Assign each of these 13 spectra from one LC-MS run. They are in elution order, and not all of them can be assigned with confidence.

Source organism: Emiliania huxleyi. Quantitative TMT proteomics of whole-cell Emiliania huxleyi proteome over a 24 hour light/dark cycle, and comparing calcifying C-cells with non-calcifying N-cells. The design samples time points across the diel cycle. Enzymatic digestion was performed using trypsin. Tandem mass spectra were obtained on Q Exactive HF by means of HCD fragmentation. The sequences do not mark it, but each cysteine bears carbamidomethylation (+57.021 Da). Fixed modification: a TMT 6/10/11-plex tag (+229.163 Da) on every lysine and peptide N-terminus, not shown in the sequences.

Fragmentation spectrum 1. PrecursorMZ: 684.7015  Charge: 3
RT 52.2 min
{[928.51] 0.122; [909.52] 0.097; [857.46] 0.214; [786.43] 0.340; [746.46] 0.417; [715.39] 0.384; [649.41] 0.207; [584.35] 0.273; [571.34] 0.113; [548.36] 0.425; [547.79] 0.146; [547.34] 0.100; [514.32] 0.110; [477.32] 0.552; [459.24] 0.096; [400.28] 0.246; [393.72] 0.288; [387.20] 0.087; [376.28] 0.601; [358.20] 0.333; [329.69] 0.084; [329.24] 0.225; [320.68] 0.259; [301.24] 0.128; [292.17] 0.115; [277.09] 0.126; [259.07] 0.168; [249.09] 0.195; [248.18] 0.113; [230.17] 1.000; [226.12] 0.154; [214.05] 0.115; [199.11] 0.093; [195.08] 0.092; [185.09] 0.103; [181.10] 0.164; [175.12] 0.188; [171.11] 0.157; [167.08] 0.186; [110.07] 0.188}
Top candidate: VAGGSGGAAATM(+15.99)EPTATK isolated at M+1
Conf.: high, 99%
Explained peaks:
{[928.51] 0.122 b10; [909.52] 0.097 ?; [857.46] 0.214 b9; [786.43] 0.340 b8; [746.46] 0.417 y5; [715.39] 0.384 b7; [649.41] 0.207 y4; [584.35] 0.273 ?; [571.34] 0.113 ?; [548.36] 0.425 y3; [547.79] 0.146 ?; [547.34] 0.100 ?; [514.32] 0.110 b4; [477.32] 0.552 y2; [459.24] 0.096 ?; [400.28] 0.246 b2; [393.72] 0.288 ?; [387.20] 0.087 ?; [376.28] 0.601 y1; [358.20] 0.333 ?; [329.69] 0.084 ?; [329.24] 0.225 b1; [320.68] 0.259 ?; [301.24] 0.128 a1; [292.17] 0.115 ?; [277.09] 0.126 internal-M(+15.99)E; [259.07] 0.168 internal-M(+15.99)E-H2O; [249.09] 0.195 internal-TM(+15.99); [248.18] 0.113 ?; [230.17] 1.000 cleaved tag; [226.12] 0.154 ?; [214.05] 0.115 ?; [199.11] 0.093 internal-PT; [195.08] 0.092 ?; [185.09] 0.103 ?; [181.10] 0.164 internal-PT-H2O; [175.12] 0.188 ?; [171.11] 0.157 internal-PT-CO; [167.08] 0.186 ?; [110.07] 0.188 ?}

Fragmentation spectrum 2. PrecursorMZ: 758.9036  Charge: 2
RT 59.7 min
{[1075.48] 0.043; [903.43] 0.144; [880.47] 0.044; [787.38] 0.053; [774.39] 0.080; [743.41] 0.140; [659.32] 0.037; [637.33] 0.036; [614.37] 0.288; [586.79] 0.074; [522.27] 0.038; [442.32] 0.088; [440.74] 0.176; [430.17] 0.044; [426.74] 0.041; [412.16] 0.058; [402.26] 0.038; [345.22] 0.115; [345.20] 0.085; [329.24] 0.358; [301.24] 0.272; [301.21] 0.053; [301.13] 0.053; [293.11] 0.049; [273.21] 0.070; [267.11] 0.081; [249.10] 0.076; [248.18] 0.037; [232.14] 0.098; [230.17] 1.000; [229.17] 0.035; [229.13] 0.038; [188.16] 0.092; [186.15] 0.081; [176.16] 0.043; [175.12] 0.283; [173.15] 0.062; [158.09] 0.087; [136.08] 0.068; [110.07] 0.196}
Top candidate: DANEAGVVAVEGR isolated at M+1
Conf.: medium, 70%
Explained peaks:
{[1075.48] 0.043 ?; [903.43] 0.144 ?; [880.47] 0.044 ?; [787.38] 0.053 b6; [774.39] 0.080 ?; [743.41] 0.140 ?; [659.32] 0.037 b4; [637.33] 0.036 ?; [614.37] 0.288 ?; [586.79] 0.074 ?; [522.27] 0.038 ?; [442.32] 0.088 ?; [440.74] 0.176 ?; [430.17] 0.044 ?; [426.74] 0.041 ?; [412.16] 0.058 ?; [402.26] 0.038 ?; [345.22] 0.115 ?; [345.20] 0.085 b1; [329.24] 0.358 ?; [301.24] 0.272 ?; [301.21] 0.053 ?; [301.13] 0.053 ?; [293.11] 0.049 ?; [273.21] 0.070 ?; [267.11] 0.081 ?; [249.10] 0.076 ?; [248.18] 0.037 ?; [232.14] 0.098 y2; [230.17] 1.000 cleaved tag; [229.17] 0.035 ?; [229.13] 0.038 ?; [188.16] 0.092 ?; [186.15] 0.081 ?; [176.16] 0.043 ?; [175.12] 0.283 y1; [173.15] 0.062 ?; [158.09] 0.087 y1-NH3; [136.08] 0.068 ?; [110.07] 0.196 ?}

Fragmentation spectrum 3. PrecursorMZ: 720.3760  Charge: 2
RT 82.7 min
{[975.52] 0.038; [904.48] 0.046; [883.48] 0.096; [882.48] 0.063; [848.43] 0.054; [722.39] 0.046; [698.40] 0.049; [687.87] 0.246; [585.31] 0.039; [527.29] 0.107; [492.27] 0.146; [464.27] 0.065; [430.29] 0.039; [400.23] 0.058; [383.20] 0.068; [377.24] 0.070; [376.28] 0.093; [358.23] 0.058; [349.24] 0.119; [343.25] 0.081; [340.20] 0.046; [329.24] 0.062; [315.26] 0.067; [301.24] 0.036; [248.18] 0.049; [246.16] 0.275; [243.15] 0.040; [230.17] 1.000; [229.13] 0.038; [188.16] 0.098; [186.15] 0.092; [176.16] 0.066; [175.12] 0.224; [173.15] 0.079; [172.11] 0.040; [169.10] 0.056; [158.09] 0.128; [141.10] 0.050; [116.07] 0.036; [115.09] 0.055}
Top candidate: LSYEVGAEDAR isolated at M+1
Conf.: high, 99%
Explained peaks:
{[975.52] 0.038 ?; [904.48] 0.046 ?; [883.48] 0.096 ?; [882.48] 0.063 ?; [848.43] 0.054 ?; [722.39] 0.046 b4; [698.40] 0.049 ?; [687.87] 0.246 ?; [585.31] 0.039 ?; [527.29] 0.107 ?; [492.27] 0.146 ?; [464.27] 0.065 ?; [430.29] 0.039 b2; [400.23] 0.058 ?; [383.20] 0.068 ?; [377.24] 0.070 ?; [376.28] 0.093 ?; [358.23] 0.058 ?; [349.24] 0.119 ?; [343.25] 0.081 b1; [340.20] 0.046 ?; [329.24] 0.062 ?; [315.26] 0.067 a1; [301.24] 0.036 ?; [248.18] 0.049 ?; [246.16] 0.275 y2; [243.15] 0.040 ?; [230.17] 1.000 cleaved tag; [229.13] 0.038 y2-NH3; [188.16] 0.098 ?; [186.15] 0.092 ?; [176.16] 0.066 ?; [175.12] 0.224 y1; [173.15] 0.079 ?; [172.11] 0.040 ?; [169.10] 0.056 ?; [158.09] 0.128 y1-NH3; [141.10] 0.050 ?; [116.07] 0.036 ?; [115.09] 0.055 ?}

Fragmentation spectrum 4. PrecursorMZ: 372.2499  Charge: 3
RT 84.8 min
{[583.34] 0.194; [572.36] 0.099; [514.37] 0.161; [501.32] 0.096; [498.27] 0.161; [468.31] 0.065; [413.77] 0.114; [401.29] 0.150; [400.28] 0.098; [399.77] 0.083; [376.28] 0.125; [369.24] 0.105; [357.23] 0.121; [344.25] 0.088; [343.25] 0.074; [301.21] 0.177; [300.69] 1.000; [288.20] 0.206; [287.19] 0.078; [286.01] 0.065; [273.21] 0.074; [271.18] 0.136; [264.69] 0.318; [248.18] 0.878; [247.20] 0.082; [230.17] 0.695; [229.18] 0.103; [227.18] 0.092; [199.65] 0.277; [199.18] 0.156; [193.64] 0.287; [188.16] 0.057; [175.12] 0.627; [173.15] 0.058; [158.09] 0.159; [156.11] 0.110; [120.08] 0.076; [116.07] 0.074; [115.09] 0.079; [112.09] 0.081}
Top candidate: RVDLLIR isolated at M+1
Conf.: high, 99%
Source protein: Uncharacterized protein (EMIHUDRAFT_447960, R1DUH6)
Explained peaks:
{[583.34] 0.194 b3-NH3; [572.36] 0.099 ?; [514.37] 0.161 y4; [501.32] 0.096 ?; [498.27] 0.161 ?; [468.31] 0.065 b2-NH3; [413.77] 0.114 b5(2+); [401.29] 0.150 y3; [400.28] 0.098 ?; [399.77] 0.083 ?; [376.28] 0.125 ?; [369.24] 0.105 ?; [357.23] 0.121 b4(2+); [344.25] 0.088 ?; [343.25] 0.074 ?; [301.21] 0.177 ?; [300.69] 1.000 b3(2+); [288.20] 0.206 y2; [287.19] 0.078 ?; [286.01] 0.065 ?; [273.21] 0.074 ?; [271.18] 0.136 y2-NH3; [264.69] 0.318 ?; [248.18] 0.878 ?; [247.20] 0.082 ?; [230.17] 0.695 cleaved tag; [229.18] 0.103 ?; [227.18] 0.092 internal-LL; [199.65] 0.277 ?; [199.18] 0.156 internal-LL-CO; [193.64] 0.287 b1(2+); [188.16] 0.057 ?; [175.12] 0.627 y1; [173.15] 0.058 ?; [158.09] 0.159 y1-NH3; [156.11] 0.110 ?; [120.08] 0.076 ?; [116.07] 0.074 ?; [115.09] 0.079 ?; [112.09] 0.081 R-NH3 immonium}

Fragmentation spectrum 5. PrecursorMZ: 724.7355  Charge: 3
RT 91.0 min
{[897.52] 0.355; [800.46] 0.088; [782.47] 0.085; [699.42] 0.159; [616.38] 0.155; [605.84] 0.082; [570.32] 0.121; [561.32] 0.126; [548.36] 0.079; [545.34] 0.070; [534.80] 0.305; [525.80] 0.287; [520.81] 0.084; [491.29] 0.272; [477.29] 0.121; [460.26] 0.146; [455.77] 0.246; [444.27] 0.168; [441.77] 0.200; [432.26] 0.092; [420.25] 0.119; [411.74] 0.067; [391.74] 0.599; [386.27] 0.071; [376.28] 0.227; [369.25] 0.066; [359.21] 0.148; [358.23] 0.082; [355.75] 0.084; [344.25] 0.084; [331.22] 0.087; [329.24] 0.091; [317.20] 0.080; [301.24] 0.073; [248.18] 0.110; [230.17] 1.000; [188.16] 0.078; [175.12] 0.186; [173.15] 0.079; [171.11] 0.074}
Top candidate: RPLADGAASAAPTM(+15.99)AIVSAR isolated at M+1
Conf.: fairly high, 95%
Source protein: aspartate kinase (EMIHUDRAFT_236897, R1EHM6)
Explained peaks:
{[897.52] 0.355 y9-CH4SO; [800.46] 0.088 y8-CH4SO; [782.47] 0.085 b5; [699.42] 0.159 y7-CH4SO; [616.38] 0.155 y6; [605.84] 0.082 b11(2+); [570.32] 0.121 b10(2+); [561.32] 0.126 b10-H2O(2+); [548.36] 0.079 ?; [545.34] 0.070 y5; [534.80] 0.305 b9(2+); [525.80] 0.287 b9-H2O(2+); [520.81] 0.084 ?; [491.29] 0.272 b8(2+); [477.29] 0.121 ?; [460.26] 0.146 ?; [455.77] 0.246 b7(2+); [444.27] 0.168 ?; [441.77] 0.200 ?; [432.26] 0.092 y4; [420.25] 0.119 b6(2+); [411.74] 0.067 b6-NH3(2+); [391.74] 0.599 b5(2+); [386.27] 0.071 b1; [376.28] 0.227 ?; [369.25] 0.066 ?; [359.21] 0.148 ?; [358.23] 0.082 ?; [355.75] 0.084 ?; [344.25] 0.084 ?; [331.22] 0.087 ?; [329.24] 0.091 ?; [317.20] 0.080 ?; [301.24] 0.073 ?; [248.18] 0.110 ?; [230.17] 1.000 cleaved tag; [188.16] 0.078 ?; [175.12] 0.186 y1; [173.15] 0.079 ?; [171.11] 0.074 ?}

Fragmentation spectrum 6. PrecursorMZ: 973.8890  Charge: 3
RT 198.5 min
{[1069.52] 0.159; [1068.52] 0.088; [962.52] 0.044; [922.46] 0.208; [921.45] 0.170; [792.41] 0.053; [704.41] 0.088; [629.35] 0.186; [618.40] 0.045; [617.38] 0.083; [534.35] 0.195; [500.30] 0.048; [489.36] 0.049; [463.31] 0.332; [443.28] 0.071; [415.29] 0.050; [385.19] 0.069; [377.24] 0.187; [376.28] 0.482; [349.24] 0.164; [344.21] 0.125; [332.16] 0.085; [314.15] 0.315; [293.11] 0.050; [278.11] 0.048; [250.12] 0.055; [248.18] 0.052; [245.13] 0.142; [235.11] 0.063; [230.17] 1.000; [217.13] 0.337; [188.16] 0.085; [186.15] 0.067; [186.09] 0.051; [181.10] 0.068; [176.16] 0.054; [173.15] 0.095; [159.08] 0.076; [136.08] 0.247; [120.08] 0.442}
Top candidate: FPTLVQQQEDLSNKVDEIK isolated at M+1
Conf.: low, 60%
Explained peaks:
{[1069.52] 0.159 ?; [1068.52] 0.088 ?; [962.52] 0.044 ?; [922.46] 0.208 ?; [921.45] 0.170 ?; [792.41] 0.053 ?; [704.41] 0.088 ?; [629.35] 0.186 ?; [618.40] 0.045 y3; [617.38] 0.083 ?; [534.35] 0.195 ?; [500.30] 0.048 ?; [489.36] 0.049 y2; [463.31] 0.332 ?; [443.28] 0.071 ?; [415.29] 0.050 ?; [385.19] 0.069 ?; [377.24] 0.187 b1; [376.28] 0.482 y1; [349.24] 0.164 a1; [344.21] 0.125 ?; [332.16] 0.085 ?; [314.15] 0.315 ?; [293.11] 0.050 ?; [278.11] 0.048 ?; [250.12] 0.055 ?; [248.18] 0.052 ?; [245.13] 0.142 ?; [235.11] 0.063 ?; [230.17] 1.000 cleaved tag; [217.13] 0.337 ?; [188.16] 0.085 ?; [186.15] 0.067 ?; [186.09] 0.051 ?; [181.10] 0.068 ?; [176.16] 0.054 ?; [173.15] 0.095 ?; [159.08] 0.076 ?; [136.08] 0.247 ?; [120.08] 0.442 F immonium}

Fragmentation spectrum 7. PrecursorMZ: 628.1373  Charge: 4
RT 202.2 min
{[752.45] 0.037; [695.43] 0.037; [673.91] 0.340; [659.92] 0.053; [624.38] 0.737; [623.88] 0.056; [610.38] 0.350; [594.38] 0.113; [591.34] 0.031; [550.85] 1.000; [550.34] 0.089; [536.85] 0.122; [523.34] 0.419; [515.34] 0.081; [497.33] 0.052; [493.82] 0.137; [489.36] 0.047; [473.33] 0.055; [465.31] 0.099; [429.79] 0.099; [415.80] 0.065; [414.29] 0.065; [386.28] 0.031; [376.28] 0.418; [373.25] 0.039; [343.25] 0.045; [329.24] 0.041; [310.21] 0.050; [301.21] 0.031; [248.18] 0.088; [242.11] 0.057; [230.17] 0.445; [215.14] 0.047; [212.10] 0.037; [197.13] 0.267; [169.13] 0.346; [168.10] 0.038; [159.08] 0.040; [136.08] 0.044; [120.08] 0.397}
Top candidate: KGTLAGNFVPVLTGTAFK isolated at M+1
Conf.: high, 99%
Source protein: Tr-type G domain-containing protein (EHUX00137_LOCUS10795, A0A7S3RYX1)
Explained peaks:
{[752.45] 0.037 y5; [695.43] 0.037 y4; [673.91] 0.340 b9(2+); [659.92] 0.053 ?; [624.38] 0.737 b8(2+); [623.88] 0.056 ?; [610.38] 0.350 ?; [594.38] 0.113 y3; [591.34] 0.031 ?; [550.85] 1.000 b7(2+); [550.34] 0.089 ?; [536.85] 0.122 ?; [523.34] 0.419 y2; [515.34] 0.081 ?; [497.33] 0.052 ?; [493.82] 0.137 b6(2+); [489.36] 0.047 ?; [473.33] 0.055 ?; [465.31] 0.099 b5(2+); [429.79] 0.099 b4(2+); [415.80] 0.065 ?; [414.29] 0.065 ?; [386.28] 0.031 ?; [376.28] 0.418 y1; [373.25] 0.039 b3(2+); [343.25] 0.045 ?; [329.24] 0.041 ?; [310.21] 0.050 internal-PVL; [301.21] 0.031 ?; [248.18] 0.088 ?; [242.11] 0.057 ?; [230.17] 0.445 cleaved tag; [215.14] 0.047 internal-TL; [212.10] 0.037 ?; [197.13] 0.267 internal-VP; [169.13] 0.346 internal-VP-CO; [168.10] 0.038 ?; [159.08] 0.040 internal-GT; [136.08] 0.044 ?; [120.08] 0.397 F immonium}

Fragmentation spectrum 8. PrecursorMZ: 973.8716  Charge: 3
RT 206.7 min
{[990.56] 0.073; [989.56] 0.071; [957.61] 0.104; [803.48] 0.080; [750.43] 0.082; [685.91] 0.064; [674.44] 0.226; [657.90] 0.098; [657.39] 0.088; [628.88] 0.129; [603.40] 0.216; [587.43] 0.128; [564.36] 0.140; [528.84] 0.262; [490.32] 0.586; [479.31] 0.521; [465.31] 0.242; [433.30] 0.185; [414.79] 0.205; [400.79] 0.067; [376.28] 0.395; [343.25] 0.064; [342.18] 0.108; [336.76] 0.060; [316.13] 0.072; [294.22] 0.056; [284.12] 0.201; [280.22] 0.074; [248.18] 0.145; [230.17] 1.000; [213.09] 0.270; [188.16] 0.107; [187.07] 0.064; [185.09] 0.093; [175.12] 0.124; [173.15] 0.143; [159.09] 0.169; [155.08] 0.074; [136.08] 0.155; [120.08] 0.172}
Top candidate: KLQEVAEGGEPDAFWEALGGK isolated at M+1
Conf.: high, 99%
Source protein: Gelsolin with villin headpeace (EMIHUDRAFT_417468, R1DUQ5)
Explained peaks:
{[990.56] 0.073 y7 13C; [989.56] 0.071 y7; [957.61] 0.104 b4; [803.48] 0.080 y6; [750.43] 0.082 b10(2+); [685.91] 0.064 b9(2+); [674.44] 0.226 y5; [657.90] 0.098 b8(2+) 13C; [657.39] 0.088 b8(2+); [628.88] 0.129 b7(2+); [603.40] 0.216 y4; [587.43] 0.128 b1; [564.36] 0.140 b6(2+); [528.84] 0.262 b5(2+); [490.32] 0.586 y3; [479.31] 0.521 b4(2+); [465.31] 0.242 ?; [433.30] 0.185 y2; [414.79] 0.205 b3(2+); [400.79] 0.067 ?; [376.28] 0.395 y1; [343.25] 0.064 ?; [342.18] 0.108 ?; [336.76] 0.060 ?; [316.13] 0.072 internal-WE; [294.22] 0.056 b1(2+); [284.12] 0.201 internal-GEP; [280.22] 0.074 ?; [248.18] 0.145 ?; [230.17] 1.000 cleaved tag; [213.09] 0.270 internal-PD; [188.16] 0.107 ?; [187.07] 0.064 internal-EG; [185.09] 0.093 internal-PD-CO; [175.12] 0.124 ?; [173.15] 0.143 ?; [159.09] 0.169 W immonium; [155.08] 0.074 ?; [136.08] 0.155 ?; [120.08] 0.172 F immonium}

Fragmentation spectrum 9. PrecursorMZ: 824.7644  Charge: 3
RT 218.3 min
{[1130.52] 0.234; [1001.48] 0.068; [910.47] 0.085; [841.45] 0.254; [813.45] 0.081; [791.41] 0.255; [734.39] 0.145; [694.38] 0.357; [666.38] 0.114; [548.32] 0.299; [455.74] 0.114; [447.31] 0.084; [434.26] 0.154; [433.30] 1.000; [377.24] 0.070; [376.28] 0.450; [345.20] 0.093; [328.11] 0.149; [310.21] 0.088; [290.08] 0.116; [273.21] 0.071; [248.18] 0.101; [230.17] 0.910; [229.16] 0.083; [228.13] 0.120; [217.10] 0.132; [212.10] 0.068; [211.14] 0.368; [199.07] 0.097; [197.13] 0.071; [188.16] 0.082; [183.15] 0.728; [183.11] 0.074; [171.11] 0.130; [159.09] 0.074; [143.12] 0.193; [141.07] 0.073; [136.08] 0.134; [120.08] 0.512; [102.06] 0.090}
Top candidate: FGPYFCEPIVAGLGGEDGK isolated at M+1
Conf.: high, 99%
Source protein: Proteasome subunit beta (EMIHUDRAFT_459379, R1BY62)
Explained peaks:
{[1130.52] 0.234 b7; [1001.48] 0.068 b6; [910.47] 0.085 ?; [841.45] 0.254 b5; [813.45] 0.081 a5; [791.41] 0.255 y6; [734.39] 0.145 y5; [694.38] 0.357 b4; [666.38] 0.114 a4; [548.32] 0.299 y3; [455.74] 0.114 ?; [447.31] 0.084 ?; [434.26] 0.154 b2; [433.30] 1.000 y2; [377.24] 0.070 b1; [376.28] 0.450 y1; [345.20] 0.093 ?; [328.11] 0.149 ?; [310.21] 0.088 internal-PIV; [290.08] 0.116 internal-CE; [273.21] 0.071 ?; [248.18] 0.101 ?; [230.17] 0.910 cleaved tag; [229.16] 0.083 ?; [228.13] 0.120 internal-VAG; [217.10] 0.132 ?; [212.10] 0.068 ?; [211.14] 0.368 internal-PI; [199.07] 0.097 ?; [197.13] 0.071 ?; [188.16] 0.082 ?; [183.15] 0.728 internal-PI-CO; [183.11] 0.074 ?; [171.11] 0.130 internal-VA; [159.09] 0.074 ?; [143.12] 0.193 internal-VA-CO; [141.07] 0.073 ?; [136.08] 0.134 Y immonium; [120.08] 0.512 F immonium; [102.06] 0.090 E immonium}

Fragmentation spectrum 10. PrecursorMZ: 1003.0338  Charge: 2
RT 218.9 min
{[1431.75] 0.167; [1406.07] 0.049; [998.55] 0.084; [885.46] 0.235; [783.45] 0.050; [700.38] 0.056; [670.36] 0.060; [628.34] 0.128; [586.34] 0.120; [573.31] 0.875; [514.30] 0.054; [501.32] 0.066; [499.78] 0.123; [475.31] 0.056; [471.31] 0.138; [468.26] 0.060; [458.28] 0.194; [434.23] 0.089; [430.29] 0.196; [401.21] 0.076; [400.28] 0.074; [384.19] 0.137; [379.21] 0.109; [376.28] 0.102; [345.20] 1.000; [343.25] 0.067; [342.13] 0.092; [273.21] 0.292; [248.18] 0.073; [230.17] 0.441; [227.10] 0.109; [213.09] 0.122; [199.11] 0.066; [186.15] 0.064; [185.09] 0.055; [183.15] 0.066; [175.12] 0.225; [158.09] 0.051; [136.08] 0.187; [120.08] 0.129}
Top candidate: DIDPLTSYLENLPER isolated at M+1
Conf.: high, 99%
Source protein: J domain-containing protein (EMIHUDRAFT_198360, R1DEA1)
Explained peaks:
{[1431.75] 0.167 y12; [1406.07] 0.049 ?; [998.55] 0.084 ?; [885.46] 0.235 ?; [783.45] 0.050 b5; [700.38] 0.056 ?; [670.36] 0.060 b4; [628.34] 0.128 y5; [586.34] 0.120 ?; [573.31] 0.875 b3; [514.30] 0.054 y4; [501.32] 0.066 ?; [499.78] 0.123 ?; [475.31] 0.056 ?; [471.31] 0.138 ?; [468.26] 0.060 ?; [458.28] 0.194 b2; [434.23] 0.089 ?; [430.29] 0.196 a2; [401.21] 0.076 y3; [400.28] 0.074 ?; [384.19] 0.137 y3-NH3; [379.21] 0.109 ?; [376.28] 0.102 ?; [345.20] 1.000 b1; [343.25] 0.067 ?; [342.13] 0.092 ?; [273.21] 0.292 ?; [248.18] 0.073 ?; [230.17] 0.441 cleaved tag; [227.10] 0.109 internal-PE; [213.09] 0.122 internal-DP; [199.11] 0.066 internal-PE-CO; [186.15] 0.064 ?; [185.09] 0.055 internal-DP-CO; [183.15] 0.066 ?; [175.12] 0.225 y1; [158.09] 0.051 y1-NH3; [136.08] 0.187 Y immonium; [120.08] 0.129 ?}

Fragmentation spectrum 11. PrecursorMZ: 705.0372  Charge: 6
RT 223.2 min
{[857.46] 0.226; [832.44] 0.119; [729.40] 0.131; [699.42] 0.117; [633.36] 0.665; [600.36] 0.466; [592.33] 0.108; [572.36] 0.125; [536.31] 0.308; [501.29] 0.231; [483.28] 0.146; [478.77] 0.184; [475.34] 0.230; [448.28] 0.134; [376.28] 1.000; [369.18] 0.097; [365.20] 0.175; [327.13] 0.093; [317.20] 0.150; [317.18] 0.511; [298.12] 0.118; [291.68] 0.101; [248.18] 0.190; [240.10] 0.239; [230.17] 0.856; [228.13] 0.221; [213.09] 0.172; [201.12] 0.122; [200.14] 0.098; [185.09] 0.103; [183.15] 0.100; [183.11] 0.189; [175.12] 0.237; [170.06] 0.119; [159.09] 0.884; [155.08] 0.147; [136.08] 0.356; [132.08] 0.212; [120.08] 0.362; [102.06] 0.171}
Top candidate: SPSVEQVQVVLSTEGRPLDADIELWQGPDNTPCK isolated at M+2
Conf.: low, 60%
Explained peaks:
{[857.46] 0.226 b6; [832.44] 0.119 ?; [729.40] 0.131 b5; [699.42] 0.117 ?; [633.36] 0.665 y3; [600.36] 0.466 b4; [592.33] 0.108 ?; [572.36] 0.125 a4; [536.31] 0.308 y2; [501.29] 0.231 b3; [483.28] 0.146 b3-H2O; [478.77] 0.184 ?; [475.34] 0.230 ?; [448.28] 0.134 ?; [376.28] 1.000 y1; [369.18] 0.097 ?; [365.20] 0.175 ?; [327.13] 0.093 internal-PDN; [317.20] 0.150 b1; [317.18] 0.511 y3(2+); [298.12] 0.118 ?; [291.68] 0.101 ?; [248.18] 0.190 ?; [240.10] 0.239 ?; [230.17] 0.856 cleaved tag; [228.13] 0.221 internal-QV; [213.09] 0.172 internal-PD; [201.12] 0.122 internal-LS; [200.14] 0.098 internal-QV-CO; [185.09] 0.103 internal-PS; [183.15] 0.100 ?; [183.11] 0.189 internal-LS-H2O; [175.12] 0.237 ?; [170.06] 0.119 ?; [159.09] 0.884 W immonium; [155.08] 0.147 internal-GP; [136.08] 0.356 ?; [132.08] 0.212 ?; [120.08] 0.362 ?; [102.06] 0.171 E immonium}

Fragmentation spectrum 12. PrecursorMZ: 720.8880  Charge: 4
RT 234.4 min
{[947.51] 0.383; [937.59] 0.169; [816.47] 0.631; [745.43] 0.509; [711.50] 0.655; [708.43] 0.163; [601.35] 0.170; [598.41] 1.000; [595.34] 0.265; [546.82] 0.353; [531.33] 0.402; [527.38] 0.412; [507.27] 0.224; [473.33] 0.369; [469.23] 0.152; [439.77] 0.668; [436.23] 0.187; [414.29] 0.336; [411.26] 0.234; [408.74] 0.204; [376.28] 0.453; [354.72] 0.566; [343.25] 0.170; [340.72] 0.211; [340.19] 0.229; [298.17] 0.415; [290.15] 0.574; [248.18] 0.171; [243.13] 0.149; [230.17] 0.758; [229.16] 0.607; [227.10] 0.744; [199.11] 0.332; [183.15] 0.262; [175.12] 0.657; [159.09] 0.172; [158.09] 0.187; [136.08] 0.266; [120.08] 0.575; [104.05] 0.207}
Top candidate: TSLVDAMLQSAQAISGSIDKDDR isolated at M+1
Conf.: fairly high, 90%
Source protein: Putative mitochondrial elongation factor (EMIHUDRAFT_453823, R1CQF0)
Explained peaks:
{[947.51] 0.383 b7; [937.59] 0.169 ?; [816.47] 0.631 b6; [745.43] 0.509 b5; [711.50] 0.655 ?; [708.43] 0.163 ?; [601.35] 0.170 ?; [598.41] 1.000 ?; [595.34] 0.265 ?; [546.82] 0.353 ?; [531.33] 0.402 b3; [527.38] 0.412 ?; [507.27] 0.224 ?; [473.33] 0.369 ?; [469.23] 0.152 ?; [439.77] 0.668 ?; [436.23] 0.187 ?; [414.29] 0.336 ?; [411.26] 0.234 ?; [408.74] 0.204 ?; [376.28] 0.453 ?; [354.72] 0.566 ?; [343.25] 0.170 ?; [340.72] 0.211 ?; [340.19] 0.229 ?; [298.17] 0.415 ?; [290.15] 0.574 y2; [248.18] 0.171 ?; [243.13] 0.149 ?; [230.17] 0.758 cleaved tag; [229.16] 0.607 ?; [227.10] 0.744 ?; [199.11] 0.332 ?; [183.15] 0.262 ?; [175.12] 0.657 y1; [159.09] 0.172 ?; [158.09] 0.187 y1-NH3; [136.08] 0.266 ?; [120.08] 0.575 ?; [104.05] 0.207 M immonium}

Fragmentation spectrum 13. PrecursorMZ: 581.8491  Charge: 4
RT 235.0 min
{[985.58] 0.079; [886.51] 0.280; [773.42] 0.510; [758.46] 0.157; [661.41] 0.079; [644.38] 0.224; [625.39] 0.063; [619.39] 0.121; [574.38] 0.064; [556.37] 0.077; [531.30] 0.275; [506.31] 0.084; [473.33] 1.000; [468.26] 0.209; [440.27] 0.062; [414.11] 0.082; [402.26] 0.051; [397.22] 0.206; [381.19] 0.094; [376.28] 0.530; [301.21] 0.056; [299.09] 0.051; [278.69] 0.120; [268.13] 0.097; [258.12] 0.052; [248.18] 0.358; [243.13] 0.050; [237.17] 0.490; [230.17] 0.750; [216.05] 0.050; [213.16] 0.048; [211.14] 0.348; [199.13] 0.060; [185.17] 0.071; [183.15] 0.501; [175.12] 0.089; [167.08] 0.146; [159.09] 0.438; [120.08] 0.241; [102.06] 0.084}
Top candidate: ATELELVLPLWAPSTPK isolated at M+1
Conf.: high, 99%
Explained peaks:
{[985.58] 0.079 b7; [886.51] 0.280 b6; [773.42] 0.510 b5; [758.46] 0.157 y5; [661.41] 0.079 y4; [644.38] 0.224 b4; [625.39] 0.063 ?; [619.39] 0.121 ?; [574.38] 0.064 y3; [556.37] 0.077 y3-H2O; [531.30] 0.275 b3; [506.31] 0.084 ?; [473.33] 1.000 y2; [468.26] 0.209 internal-PLWA; [440.27] 0.062 ?; [414.11] 0.082 ?; [402.26] 0.051 b2; [397.22] 0.206 internal-PLW; [381.19] 0.094 ?; [376.28] 0.530 y1; [301.21] 0.056 b1; [299.09] 0.051 ?; [278.69] 0.120 y3-H2O(2+); [268.13] 0.097 ?; [258.12] 0.052 internal-WA; [248.18] 0.358 ?; [243.13] 0.050 internal-EL; [237.17] 0.490 y2(2+); [230.17] 0.750 cleaved tag; [216.05] 0.050 ?; [213.16] 0.048 internal-LV; [211.14] 0.348 internal-LP; [199.13] 0.060 ?; [185.17] 0.071 internal-LV-CO; [183.15] 0.501 internal-LP-CO; [175.12] 0.089 ?; [167.08] 0.146 ?; [159.09] 0.438 W immonium; [120.08] 0.241 ?; [102.06] 0.084 E immonium}